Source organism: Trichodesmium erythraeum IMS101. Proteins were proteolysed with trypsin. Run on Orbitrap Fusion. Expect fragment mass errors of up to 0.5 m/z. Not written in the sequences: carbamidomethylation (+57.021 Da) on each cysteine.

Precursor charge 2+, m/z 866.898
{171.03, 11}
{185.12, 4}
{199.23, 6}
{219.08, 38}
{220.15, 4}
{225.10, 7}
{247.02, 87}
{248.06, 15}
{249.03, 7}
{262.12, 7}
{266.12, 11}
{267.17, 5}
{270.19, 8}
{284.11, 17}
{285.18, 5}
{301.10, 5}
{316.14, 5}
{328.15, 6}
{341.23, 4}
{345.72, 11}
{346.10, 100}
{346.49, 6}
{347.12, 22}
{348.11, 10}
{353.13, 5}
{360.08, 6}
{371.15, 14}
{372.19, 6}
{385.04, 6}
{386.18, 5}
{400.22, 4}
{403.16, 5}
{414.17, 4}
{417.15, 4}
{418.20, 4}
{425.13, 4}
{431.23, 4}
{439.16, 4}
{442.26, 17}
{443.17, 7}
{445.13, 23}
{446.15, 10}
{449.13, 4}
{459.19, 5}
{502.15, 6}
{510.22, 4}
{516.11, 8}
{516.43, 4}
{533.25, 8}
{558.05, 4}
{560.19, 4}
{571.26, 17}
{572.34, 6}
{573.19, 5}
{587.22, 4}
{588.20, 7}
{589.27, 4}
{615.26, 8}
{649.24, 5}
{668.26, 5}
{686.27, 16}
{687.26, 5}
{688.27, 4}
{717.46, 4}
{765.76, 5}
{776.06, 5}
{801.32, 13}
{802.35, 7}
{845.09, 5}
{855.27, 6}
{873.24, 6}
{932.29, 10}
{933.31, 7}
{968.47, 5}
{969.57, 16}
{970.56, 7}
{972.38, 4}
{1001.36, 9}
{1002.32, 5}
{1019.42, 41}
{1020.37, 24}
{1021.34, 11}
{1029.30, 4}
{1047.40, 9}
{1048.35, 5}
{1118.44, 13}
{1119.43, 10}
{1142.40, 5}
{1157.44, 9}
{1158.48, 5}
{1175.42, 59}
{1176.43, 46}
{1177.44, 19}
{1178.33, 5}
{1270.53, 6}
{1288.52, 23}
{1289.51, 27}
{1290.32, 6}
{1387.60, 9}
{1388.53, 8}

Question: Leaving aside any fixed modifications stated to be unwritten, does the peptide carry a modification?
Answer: No, none.

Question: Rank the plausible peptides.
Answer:
#1 DMVVLGVSMDDEASHK: confident

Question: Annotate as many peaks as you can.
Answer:
ion	m/z
a2	219.08
b2	247.02
y2-H2O	266.12
y2	284.11
b3-H2O	328.15
b3	346.10
y3-H2O	353.13
y3	371.15
a4	417.15
y4-NH3	425.13
y4	442.26
y4 13C	443.17
b4	445.13
y9^2	510.22
y5	571.26
y5 13C	572.34
a6	587.22
y11^2	588.20
b6	615.26
y6-H2O	668.26
y6	686.27
y6 13C	687.26
y7 or b8	801.32
y8	932.29
y8 13C	933.31
y9-H2O	1001.36
y9	1019.42
y9 13C	1020.37
b10	1047.40
b10 13C	1048.35
y10	1118.44
y10 13C	1119.43
y11-H2O	1157.44
y11	1175.42
y11 13C	1176.43
y12-H2O	1270.53
y12	1288.52
y13	1387.60
y13 13C	1388.53

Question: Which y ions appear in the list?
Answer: y2, y3, y4, y5, y6, y8, y9, y10, y11, y12 and y13.